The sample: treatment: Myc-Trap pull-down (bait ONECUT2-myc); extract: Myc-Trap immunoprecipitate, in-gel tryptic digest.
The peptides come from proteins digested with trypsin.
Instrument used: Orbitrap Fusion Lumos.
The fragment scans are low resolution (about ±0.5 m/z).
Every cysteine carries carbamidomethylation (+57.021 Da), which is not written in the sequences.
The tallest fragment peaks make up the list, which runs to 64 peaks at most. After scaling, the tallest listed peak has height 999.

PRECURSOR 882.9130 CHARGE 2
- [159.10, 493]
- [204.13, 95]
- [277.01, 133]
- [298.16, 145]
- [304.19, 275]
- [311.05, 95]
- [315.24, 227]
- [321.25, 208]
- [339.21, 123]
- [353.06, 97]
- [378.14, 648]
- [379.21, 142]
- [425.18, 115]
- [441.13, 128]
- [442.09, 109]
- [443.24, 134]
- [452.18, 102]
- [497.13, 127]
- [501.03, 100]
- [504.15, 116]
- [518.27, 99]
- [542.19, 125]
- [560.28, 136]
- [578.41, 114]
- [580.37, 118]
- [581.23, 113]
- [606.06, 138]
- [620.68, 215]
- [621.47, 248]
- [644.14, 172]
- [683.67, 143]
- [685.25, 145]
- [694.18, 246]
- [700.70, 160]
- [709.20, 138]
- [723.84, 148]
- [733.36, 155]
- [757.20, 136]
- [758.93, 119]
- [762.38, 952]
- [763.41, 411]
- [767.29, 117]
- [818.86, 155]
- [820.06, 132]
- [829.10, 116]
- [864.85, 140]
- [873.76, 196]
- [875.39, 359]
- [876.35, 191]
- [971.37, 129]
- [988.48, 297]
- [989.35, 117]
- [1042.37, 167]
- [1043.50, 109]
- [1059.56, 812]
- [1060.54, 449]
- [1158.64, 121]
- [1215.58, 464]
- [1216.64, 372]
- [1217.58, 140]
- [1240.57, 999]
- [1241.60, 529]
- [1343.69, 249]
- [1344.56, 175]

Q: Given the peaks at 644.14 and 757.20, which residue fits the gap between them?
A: The residue mass of leucine or isoleucine (L/I) is 113.08, which matches the gap of 113.06.

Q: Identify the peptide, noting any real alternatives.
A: {"(ac)-MFGFPTATLLDCHGR": "99%"}

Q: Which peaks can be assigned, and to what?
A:
| m/z | ion |
|---|---|
| 644.14 | y5 |
| 757.20 | y6 |
| 971.37 | y8 |
| 1042.37 | y9 |
| 1240.57 | y11 |
| 620.68 | y11^2+ |
| 321.25 | b2 |
| 378.14 | b3 |
| 497.13 | a4 |
| 873.76 | precursor-H2O^2+ |
| 379.21 | b3 13C |
| 1043.50 | y9 13C |
| 1241.60 | y11 13C |

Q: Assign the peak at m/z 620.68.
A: What appears at m/z 620.68 is y11^2+, namely the last 11 residues (PTATLLDCHGR), charge 2+.